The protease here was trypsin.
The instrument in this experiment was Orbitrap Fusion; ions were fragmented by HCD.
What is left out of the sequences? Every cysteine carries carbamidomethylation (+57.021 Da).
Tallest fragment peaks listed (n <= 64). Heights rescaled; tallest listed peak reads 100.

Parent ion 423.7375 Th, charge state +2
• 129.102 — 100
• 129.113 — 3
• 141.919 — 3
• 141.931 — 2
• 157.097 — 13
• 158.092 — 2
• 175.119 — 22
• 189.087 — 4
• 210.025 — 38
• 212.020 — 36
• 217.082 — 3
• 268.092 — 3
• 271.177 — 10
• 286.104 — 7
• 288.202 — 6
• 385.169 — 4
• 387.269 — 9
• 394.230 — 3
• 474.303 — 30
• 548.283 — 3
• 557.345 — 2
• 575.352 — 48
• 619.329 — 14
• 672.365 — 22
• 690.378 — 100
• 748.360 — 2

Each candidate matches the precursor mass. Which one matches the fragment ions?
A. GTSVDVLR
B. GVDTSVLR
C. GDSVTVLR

Option B. Matching b and y ions: 4 for A, 7 for B and 4 for C.

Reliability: 99%
Peaks accounted for: 129.10 a_2; 690.38 y_6; 575.35 y_5; 474.30 y_4; 175.12 y_1; 157.10 b_2; 271.18 y_2-NH3; 387.27 y_3; 288.20 y_2; 189.09 int(TS); 129.11 R immonium; 217.08 int(DT); 557.35 y_5-H2O; 158.09 y_1-NH3